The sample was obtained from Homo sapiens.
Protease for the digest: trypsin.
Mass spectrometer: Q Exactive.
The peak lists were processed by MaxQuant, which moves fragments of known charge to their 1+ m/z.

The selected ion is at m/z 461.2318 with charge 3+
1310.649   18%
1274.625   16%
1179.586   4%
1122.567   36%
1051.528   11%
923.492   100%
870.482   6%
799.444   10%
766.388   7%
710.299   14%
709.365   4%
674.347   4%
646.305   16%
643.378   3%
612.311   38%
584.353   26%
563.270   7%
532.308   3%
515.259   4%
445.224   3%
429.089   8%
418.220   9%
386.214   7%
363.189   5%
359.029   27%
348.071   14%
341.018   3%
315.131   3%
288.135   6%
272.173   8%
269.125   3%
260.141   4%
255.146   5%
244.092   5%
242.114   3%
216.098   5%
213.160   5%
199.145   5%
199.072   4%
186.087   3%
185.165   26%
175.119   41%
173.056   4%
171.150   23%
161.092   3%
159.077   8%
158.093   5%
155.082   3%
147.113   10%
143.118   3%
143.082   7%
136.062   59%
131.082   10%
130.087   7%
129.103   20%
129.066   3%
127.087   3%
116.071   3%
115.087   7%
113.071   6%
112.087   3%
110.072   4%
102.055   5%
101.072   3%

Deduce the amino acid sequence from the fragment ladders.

The precursor appears at m/z 461.2318 with charge 3+; its neutral mass is 1380.674 Da.

y ions in order from the C-terminus, measured from water plus a proton (19.018):
y1 175.119: +156.101 = R
y2 272.173: +97.054 = P
y3 386.214: +114.041 = N
y4 515.259: +129.045 = E
y5 612.311: +97.052 = P
y6 709.365: +97.054 = P
y7 766.388: +57.023 = G
y9 1051.528: +285.140 = a gap that could be E + R, or V + W
y10 1122.567: +71.039 = A
y12 1310.649: +188.082 = a gap that could be S + T
From the end of the y ladder to the whole peptide (MH+): 71.03 = A

These steps get as far as A[188.082 Da]A[285.140 Da]GPPENPR, leaving the gaps open.

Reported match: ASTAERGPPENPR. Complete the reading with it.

ST weighs 188.080, for the gap of 188.082.
ER weighs 285.144, for the gap of 285.140.
Peptide mass: 1380.675 Da (calculated).

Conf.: 0.99
Ions assigned:
- immonium E, 102.06
- immonium R-NH3, 112.09
- a2+, 131.08
- y1-NH3+, 158.09
- b2+, 159.08
- y1+, 175.12
- b3-H2O+, 242.11
- y2-NH3+, 255.15
- y2+, 272.17
- y3+, 386.21
- y4+, 515.26
- y5+, 612.31
- y6+, 709.37
- y7+, 766.39
- y9+, 1051.53
- y10+, 1122.57
- y12+, 1310.65